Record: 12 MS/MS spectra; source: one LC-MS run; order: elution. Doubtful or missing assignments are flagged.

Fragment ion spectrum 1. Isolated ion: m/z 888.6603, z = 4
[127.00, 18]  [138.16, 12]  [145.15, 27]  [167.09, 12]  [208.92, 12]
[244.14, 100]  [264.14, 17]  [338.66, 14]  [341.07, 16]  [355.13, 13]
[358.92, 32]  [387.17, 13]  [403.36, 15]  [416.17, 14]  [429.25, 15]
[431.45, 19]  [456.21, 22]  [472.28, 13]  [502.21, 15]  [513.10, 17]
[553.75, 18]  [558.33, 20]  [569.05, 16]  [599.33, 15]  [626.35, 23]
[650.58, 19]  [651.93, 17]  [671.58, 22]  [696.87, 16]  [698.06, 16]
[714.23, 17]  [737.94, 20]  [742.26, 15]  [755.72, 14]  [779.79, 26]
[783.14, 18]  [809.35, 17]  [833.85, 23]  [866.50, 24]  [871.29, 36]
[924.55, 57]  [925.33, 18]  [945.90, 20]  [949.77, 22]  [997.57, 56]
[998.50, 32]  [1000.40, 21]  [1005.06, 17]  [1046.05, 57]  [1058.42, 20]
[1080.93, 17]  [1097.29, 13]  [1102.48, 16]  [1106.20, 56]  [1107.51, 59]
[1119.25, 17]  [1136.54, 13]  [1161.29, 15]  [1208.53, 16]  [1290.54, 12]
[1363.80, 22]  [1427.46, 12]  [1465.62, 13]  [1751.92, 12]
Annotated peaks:
ion	m/z
y2	244.14
y3-H2O	341.07
y4	456.21
b5	502.21
b6	599.33
y14++	742.26
b16++ or b17-H3PO4++	779.79
b9	866.50
y20++	997.57
y21++	1046.05
y24++ or b26++	1208.53
y14-H2O	1465.62
Sequence: ASSKQPPAVAQASAS(ph)PPPAASSDSGSSTSDYKPDPK, more likely than not or ASSKQPPAVAQAS(ph)ASPPPAASSDSGSSTSDYKPDPK, less likely
These differ only in where the modification sits.

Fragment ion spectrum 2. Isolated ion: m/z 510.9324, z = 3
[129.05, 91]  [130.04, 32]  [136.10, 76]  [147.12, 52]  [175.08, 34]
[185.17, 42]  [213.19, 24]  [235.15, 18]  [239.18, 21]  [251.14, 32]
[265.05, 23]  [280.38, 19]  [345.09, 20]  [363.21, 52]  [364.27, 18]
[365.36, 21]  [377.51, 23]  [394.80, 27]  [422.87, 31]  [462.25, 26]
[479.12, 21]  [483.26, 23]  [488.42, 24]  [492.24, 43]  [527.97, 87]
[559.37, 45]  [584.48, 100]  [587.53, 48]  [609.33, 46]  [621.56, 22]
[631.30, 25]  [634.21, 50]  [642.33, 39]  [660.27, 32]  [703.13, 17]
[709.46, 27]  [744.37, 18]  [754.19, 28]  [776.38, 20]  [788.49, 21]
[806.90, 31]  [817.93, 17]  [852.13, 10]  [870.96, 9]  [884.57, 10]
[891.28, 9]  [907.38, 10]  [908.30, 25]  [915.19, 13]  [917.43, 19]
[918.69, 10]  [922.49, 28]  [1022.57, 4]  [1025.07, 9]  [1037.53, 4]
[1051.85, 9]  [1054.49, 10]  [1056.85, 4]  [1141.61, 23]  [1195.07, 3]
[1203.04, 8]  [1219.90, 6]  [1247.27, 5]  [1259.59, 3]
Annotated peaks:
ion	m/z
y1-H2O	129.05
y1	147.12
b4++	239.18
b2	265.05
y5++	280.38
y3-H2O	345.09
y3	363.21
y3 iso1	364.27
y7++	394.80
y11+++	422.87
y4	462.25
y9++	527.97
y5	559.37
y10++	584.48
y11++	634.21
y6	660.27
y12++	709.46
y7	788.49
y8	917.43
y9-NH3	1037.53
y9	1054.49
Sequence: LC(triox)VLHEKTPVSEK, highly likely

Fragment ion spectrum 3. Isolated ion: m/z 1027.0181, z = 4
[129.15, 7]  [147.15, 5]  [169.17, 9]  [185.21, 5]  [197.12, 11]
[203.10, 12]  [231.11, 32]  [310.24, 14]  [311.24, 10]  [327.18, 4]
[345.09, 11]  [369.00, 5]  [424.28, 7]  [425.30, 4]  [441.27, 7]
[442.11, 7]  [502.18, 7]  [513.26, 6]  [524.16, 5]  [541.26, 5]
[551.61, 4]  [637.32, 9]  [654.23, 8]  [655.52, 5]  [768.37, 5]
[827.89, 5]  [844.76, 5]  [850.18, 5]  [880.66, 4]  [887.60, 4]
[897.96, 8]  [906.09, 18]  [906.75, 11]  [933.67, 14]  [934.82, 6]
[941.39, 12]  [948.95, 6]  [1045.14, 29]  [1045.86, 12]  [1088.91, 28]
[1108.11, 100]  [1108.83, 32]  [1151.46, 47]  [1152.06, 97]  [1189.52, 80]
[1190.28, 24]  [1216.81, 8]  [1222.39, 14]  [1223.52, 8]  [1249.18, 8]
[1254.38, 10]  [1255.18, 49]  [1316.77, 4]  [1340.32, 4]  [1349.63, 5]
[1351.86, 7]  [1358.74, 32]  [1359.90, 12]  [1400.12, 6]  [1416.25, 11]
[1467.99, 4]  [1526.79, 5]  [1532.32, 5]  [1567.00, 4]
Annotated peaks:
ion	m/z
y1-H2O	129.15
y1	147.15
a2	203.10
b2	231.11
b3-H2O	327.18
b3	345.09
b4-H2O	424.28
b4	442.11
y4	502.18
a5	513.26
b5-NH3	524.16
b5	541.26
b6-NH3	637.32
b6	654.23
b7-NH3	768.37
y17++	827.89
y27+++ or b27-H2O+++	906.09
y19++	933.67
y32+++	1088.91
y34+++	1151.46
y36+++	1222.39
y37+++	1254.38
y28++	1416.25
y15	1526.79
y31++	1567.00
Sequence: TENPVLMGMSSQN(deam)GQLRGPLKPNAGPGGGGTQTQQINQLK, less likely or TENPVLMGMSSQNGQ(deam)LRGPLKPNAGPGGGGTQTQQINQLK, less likely or TENPVLMGMSSQNGQLRGPLKPN(deam)AGPGGGGTQTQQINQLK, less likely or TENPVLMGMSSQNGQLRGPLKPNAGPGGGGTQTQ(deam)QINQLK, less likely
These differ only in where the modification sits.

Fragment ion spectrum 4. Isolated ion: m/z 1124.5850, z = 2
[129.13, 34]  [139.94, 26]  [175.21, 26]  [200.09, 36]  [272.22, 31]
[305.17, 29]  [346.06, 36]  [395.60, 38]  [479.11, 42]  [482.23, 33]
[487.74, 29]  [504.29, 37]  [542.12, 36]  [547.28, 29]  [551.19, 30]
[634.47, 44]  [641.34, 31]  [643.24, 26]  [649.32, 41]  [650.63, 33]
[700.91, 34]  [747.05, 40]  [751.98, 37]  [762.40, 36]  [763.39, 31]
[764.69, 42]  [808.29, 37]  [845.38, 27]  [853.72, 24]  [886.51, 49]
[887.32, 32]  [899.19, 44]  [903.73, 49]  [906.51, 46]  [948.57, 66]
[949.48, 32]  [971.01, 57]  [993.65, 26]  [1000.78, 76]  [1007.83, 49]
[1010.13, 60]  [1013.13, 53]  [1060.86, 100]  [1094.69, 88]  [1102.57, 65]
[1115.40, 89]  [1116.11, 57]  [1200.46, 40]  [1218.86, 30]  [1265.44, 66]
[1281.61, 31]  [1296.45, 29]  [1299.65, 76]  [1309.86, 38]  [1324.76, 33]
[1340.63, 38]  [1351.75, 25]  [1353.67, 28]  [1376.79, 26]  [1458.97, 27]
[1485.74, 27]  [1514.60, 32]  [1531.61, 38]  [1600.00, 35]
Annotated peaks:
ion	m/z
y1-H2O	129.13
y2-H2O	200.09
y3	305.17
y5	479.11
b4-H2O	482.23
b10++	551.19
y7	649.32
y8	762.40
y9	948.57
y9 iso1	949.48
parent-H2O++	1115.40
b11	1200.46
b12-H2O	1281.61
b12	1299.65
b13	1485.74
Sequence: LRTEEQGADTVVWLGISSSAK with an M+1 precursor, highly likely

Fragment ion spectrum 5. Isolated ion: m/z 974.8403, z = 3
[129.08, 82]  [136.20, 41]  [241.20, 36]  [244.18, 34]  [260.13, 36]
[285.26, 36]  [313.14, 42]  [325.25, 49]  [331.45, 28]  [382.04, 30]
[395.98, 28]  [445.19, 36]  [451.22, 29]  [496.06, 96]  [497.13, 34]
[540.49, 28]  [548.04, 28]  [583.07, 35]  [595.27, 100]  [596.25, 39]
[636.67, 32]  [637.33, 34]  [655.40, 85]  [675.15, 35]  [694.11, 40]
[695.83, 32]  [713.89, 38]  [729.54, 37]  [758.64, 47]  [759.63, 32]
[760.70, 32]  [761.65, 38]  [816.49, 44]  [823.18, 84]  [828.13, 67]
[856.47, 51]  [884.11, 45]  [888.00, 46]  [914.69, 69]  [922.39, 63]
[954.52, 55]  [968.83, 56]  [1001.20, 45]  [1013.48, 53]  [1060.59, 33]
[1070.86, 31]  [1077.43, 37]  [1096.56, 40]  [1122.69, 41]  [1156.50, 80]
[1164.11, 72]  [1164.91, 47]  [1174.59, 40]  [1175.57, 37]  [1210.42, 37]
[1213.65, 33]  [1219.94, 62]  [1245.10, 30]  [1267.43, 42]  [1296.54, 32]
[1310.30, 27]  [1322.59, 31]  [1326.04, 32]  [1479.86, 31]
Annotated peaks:
ion	m/z
y1-H2O	129.08
imm(Y)	136.20
y2	260.13
b3	382.04
y4	445.19
b4	496.06
b4 iso1	497.13
b10++	548.04
b5	595.27
b5 iso1	596.25
y6-H2O	637.33
y6	655.40
y16++	914.69
b8	922.39
y9	954.52
parent-H2O+++	968.83
y21++	1164.11
y22++	1213.65
Sequence: DEHNVVEVTAPNYQNKEVTVPLANLK with an M+1 precursor, almost certain

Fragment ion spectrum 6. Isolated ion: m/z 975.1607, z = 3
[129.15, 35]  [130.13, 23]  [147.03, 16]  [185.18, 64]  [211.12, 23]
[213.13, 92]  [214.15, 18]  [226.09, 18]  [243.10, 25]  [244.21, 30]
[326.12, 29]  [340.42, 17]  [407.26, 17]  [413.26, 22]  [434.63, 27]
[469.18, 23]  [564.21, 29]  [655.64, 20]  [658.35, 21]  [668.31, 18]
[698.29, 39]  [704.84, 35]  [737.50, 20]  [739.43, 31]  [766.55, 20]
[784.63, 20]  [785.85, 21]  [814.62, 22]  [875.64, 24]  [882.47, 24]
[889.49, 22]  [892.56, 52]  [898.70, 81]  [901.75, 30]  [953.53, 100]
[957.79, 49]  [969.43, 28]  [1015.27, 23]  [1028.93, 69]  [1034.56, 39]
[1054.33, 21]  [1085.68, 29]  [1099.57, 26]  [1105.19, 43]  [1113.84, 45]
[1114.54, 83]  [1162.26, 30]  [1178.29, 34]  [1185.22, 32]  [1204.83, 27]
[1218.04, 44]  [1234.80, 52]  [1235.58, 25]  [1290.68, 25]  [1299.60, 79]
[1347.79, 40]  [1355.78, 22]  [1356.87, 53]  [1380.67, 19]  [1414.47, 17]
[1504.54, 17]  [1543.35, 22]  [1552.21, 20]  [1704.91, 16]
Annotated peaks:
ion	m/z
y1-H2O	129.15
y1	147.03
a2	185.18
b2	213.13
b3	326.12
y3	413.26
y6	698.29
b20+++	704.84
b15-H2O++ or y21+++	766.55
y8	882.47
y9	969.43
y18++	1028.93
y20++	1113.84
y23++	1234.80
y24++	1299.60
y25++ or y12-H2O	1355.78
Sequence: VLLENGAGINTHSNEFKESALTLACYK with an M+1 precursor, about even or VLLENGAGINTHSN(deam)EFKESALTLACYK, less likely or VLLENGAGIN(deam)THSNEFKESALTLACYK, less likely
The extra dalton could be deamidation or an isotope peak.

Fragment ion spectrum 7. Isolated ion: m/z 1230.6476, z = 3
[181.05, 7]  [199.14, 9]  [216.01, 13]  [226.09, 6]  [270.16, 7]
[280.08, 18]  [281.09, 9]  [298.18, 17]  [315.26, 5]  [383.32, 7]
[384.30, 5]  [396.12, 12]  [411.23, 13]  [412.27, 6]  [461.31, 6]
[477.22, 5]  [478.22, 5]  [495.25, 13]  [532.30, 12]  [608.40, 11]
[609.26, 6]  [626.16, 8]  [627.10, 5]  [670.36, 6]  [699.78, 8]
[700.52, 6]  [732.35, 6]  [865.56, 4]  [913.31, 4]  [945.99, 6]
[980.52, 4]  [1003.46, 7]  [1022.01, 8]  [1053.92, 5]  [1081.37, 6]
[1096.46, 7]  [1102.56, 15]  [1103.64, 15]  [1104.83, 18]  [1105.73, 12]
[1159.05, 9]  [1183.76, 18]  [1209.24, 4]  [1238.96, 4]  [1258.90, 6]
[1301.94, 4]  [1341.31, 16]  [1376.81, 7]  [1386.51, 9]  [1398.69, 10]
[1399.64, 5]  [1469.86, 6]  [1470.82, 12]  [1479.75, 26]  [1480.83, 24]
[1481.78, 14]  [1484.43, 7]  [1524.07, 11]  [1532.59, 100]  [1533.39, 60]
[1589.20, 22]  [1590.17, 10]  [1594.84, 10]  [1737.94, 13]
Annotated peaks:
ion	m/z
b2-NH3	199.14
b2	216.01
b4-H2O	396.12
y4	461.31
b5-H2O	495.25
y5	532.30
b6-H2O	608.40
b6	626.16
y14++	699.78
y7	732.35
y25+++	865.56
b11	1096.46
y11	1102.56
y34+++	1159.05
y23++	1183.76
y26++	1341.31
y27++	1376.81
b27++	1386.51
y14	1398.69
y14 iso1	1399.64
y15	1469.86
b29-H2O++	1470.82
b29++	1479.75
y29++	1484.43
y30-H2O++ or y30-NH3++	1524.07
y30++	1532.59
y31++	1589.20
y34++	1737.94
Sequence: SQPTVLPSQASVQ(deam)PNRPFAVDAPQAPSSVSIASVQK, about even or SQPTVLPSQASVQPNRPFAVDAPQ(deam)APSSVSIASVQK, less likely or SQPTVLPSQASVQPN(deam)RPFAVDAPQAPSSVSIASVQK, less likely or SQPTVLPSQASVQPNRPFAVDAPQAPSSVSIASVQK with an M+1 precursor, less likely

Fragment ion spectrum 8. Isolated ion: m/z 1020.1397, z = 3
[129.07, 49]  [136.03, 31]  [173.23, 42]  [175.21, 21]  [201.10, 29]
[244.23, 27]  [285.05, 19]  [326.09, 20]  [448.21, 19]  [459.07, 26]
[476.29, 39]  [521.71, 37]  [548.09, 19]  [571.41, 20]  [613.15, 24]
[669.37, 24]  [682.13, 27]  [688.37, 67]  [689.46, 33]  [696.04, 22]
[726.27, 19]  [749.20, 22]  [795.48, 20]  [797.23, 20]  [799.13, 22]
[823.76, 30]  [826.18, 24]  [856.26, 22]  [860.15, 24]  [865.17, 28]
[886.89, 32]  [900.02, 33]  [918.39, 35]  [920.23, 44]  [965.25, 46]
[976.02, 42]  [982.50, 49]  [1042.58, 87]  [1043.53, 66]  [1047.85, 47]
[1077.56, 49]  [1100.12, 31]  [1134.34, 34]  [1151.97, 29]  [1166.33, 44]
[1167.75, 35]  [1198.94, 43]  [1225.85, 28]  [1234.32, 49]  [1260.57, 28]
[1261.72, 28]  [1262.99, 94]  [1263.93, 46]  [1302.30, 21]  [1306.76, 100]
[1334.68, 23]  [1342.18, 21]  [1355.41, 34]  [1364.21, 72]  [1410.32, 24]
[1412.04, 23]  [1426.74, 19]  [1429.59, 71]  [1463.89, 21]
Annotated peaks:
ion	m/z
imm(Y)	136.03
a2	173.23
y1	175.21
b2	201.10
y4	476.29
y6	688.37
y6 iso1	689.46
y21+++ or b22+++	823.76
b16++	900.02
y15++	918.39
y26+++	982.50
y9	1042.58
y9 iso1	1043.53
y19++	1134.34
y20++	1198.94
b22++ or y21++	1234.32
y11	1260.57
y22++	1262.99
y23++	1306.76
y24++	1364.21
y25++	1429.59
Sequence: LSMDSGAEN(deam)GFLHFYQSMPEKPDTTVR, about even or LSMDSGAENGFLHFYQ(deam)SMPEKPDTTVR, less likely
These differ only in where the modification sits.

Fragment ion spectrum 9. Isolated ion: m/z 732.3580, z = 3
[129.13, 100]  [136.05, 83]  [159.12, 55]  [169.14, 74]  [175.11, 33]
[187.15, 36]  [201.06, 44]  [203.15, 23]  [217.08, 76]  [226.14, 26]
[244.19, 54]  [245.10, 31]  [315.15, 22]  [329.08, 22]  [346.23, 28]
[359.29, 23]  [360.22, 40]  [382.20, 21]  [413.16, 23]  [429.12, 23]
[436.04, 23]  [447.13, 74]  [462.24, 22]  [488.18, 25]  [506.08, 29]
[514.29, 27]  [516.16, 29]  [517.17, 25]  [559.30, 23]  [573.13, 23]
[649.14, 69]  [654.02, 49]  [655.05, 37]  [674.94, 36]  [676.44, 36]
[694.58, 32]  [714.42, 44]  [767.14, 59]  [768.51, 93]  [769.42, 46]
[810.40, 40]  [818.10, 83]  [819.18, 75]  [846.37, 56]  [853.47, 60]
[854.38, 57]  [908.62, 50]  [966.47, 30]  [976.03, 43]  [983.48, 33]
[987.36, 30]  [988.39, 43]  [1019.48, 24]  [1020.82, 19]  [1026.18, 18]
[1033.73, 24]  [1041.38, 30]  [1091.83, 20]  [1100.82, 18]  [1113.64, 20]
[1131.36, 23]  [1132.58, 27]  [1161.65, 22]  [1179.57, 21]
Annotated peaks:
ion	m/z
y1	175.11
a2	217.08
y4 or b3	360.22
y5-H2O	429.12
y5	447.13
b4	488.18
b5	559.30
y10	983.48
y21++	1041.38
b11	1113.64
y12	1179.57
Sequence: IMDQAVMVGAPVIGLNDSGGAR and an aluminium ion in place of three protons (+23.958 Da), position not fixed by the fragments, highly likely

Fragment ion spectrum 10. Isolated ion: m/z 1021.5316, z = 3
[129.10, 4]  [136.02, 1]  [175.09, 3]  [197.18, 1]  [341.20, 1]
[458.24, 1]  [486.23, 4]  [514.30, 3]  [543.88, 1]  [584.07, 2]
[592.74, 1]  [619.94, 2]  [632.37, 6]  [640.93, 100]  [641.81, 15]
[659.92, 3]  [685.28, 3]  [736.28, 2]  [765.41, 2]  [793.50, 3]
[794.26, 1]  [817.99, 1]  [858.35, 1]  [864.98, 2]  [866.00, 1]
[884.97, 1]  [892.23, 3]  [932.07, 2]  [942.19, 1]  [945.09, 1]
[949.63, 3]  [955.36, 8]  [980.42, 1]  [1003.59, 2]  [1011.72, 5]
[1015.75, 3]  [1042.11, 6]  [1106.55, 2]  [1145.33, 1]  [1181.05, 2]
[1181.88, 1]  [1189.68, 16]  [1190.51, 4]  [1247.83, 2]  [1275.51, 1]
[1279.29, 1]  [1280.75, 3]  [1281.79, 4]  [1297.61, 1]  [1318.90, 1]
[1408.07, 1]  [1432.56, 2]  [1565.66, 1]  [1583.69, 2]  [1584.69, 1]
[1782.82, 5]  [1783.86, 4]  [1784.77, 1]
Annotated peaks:
ion	m/z
y1	175.09
y4	514.30
y11++	640.93
b7	685.28
y21+++	793.50
y23+++	864.98
b17++	892.23
y26+++	955.36
parent-H2O+++	1015.75
y18++	1042.11
y21++	1189.68
y11	1280.75
b17	1782.82
b17 iso1	1783.86
Sequence: AKPSSVDPVVPPIPMNDPPPGFRDILLR, carrying a calcium ion in place of two protons (+37.947 Da) at an undetermined site, about even

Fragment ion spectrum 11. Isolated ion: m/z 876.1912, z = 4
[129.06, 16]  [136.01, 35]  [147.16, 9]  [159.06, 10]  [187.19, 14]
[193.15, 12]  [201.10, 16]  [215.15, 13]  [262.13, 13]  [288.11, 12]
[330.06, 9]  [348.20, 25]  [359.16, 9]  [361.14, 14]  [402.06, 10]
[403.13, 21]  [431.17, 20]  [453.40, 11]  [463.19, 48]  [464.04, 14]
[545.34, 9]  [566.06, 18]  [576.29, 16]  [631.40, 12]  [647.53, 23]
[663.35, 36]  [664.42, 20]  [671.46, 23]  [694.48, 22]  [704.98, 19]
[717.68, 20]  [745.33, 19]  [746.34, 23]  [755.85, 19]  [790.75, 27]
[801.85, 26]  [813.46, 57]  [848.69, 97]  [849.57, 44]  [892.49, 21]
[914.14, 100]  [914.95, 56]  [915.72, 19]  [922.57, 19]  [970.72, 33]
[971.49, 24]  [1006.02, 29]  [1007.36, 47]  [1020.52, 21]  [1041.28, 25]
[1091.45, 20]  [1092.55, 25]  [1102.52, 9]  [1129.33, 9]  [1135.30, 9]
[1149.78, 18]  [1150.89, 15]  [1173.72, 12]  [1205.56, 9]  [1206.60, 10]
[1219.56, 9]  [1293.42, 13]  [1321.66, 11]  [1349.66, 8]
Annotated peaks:
ion	m/z
y1	147.16
b2	215.15
y4	348.20
b9++	453.40
y5	463.19
y5 iso1	464.04
y6	576.29
b12++	631.40
y7	663.35
y7 iso1	664.42
b13++	704.98
y8-NH3	745.33
b16++	848.69
b17++	914.14
b18++	970.72
b19++	1006.02
y10	1020.52
y11	1091.45
b22++	1149.78
b23++	1206.60
Sequence: TIGTKPVAHIDQFTADMLASAELAEEVSLN(deam)GSGK, almost certain

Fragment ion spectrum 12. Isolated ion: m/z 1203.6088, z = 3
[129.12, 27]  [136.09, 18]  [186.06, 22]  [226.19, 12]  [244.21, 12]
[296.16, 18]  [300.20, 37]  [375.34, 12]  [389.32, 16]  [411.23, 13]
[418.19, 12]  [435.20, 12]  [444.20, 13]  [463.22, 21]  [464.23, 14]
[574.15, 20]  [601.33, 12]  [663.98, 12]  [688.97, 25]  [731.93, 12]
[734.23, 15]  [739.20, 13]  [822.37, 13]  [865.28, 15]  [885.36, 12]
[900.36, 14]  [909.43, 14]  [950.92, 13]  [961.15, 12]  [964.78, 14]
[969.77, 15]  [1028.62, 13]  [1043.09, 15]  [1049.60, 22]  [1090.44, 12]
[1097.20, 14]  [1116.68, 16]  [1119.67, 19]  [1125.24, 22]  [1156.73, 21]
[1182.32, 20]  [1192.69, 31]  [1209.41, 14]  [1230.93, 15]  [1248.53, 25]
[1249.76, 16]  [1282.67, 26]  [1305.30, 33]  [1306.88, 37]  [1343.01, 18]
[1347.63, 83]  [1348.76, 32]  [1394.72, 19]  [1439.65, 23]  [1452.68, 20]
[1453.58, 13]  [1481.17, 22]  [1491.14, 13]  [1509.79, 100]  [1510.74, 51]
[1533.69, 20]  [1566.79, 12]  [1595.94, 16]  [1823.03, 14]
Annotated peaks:
ion	m/z
y1-H2O	129.12
imm(Y)	136.09
b2	186.06
b5++	296.16
b3	300.20
y3	389.32
a4	435.20
b4	463.22
y5-NH3	601.33
b8	900.36
b17++	969.77
b18++	1043.09
y27+++	1049.60
y10	1119.67
y11	1248.53
y22++	1305.30
y26++	1509.79
Sequence: NANYKPVLVTEITDELHFYIQ(deam)DVETGTQLEK, about even or NANYKPVLVTEITDELHFYIQDVETGTQLEK with an M+1 precursor, less likely or NANYKPVLVTEITDELHFYIQDVETGTQ(deam)LEK, less likely

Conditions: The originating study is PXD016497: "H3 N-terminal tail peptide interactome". The sample originates from Xenopus laevis. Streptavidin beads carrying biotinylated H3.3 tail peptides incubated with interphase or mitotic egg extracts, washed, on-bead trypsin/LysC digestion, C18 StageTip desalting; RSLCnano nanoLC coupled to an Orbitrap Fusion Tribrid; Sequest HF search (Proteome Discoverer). The sample: material: egg extract; extract: biotinylated H3.3 N-terminal tail peptide pull-down, streptavidin beads. Digest: trypsin. The experiment used HCD for fragmentation. MS2 resolution: low (0.5 m/z tolerance).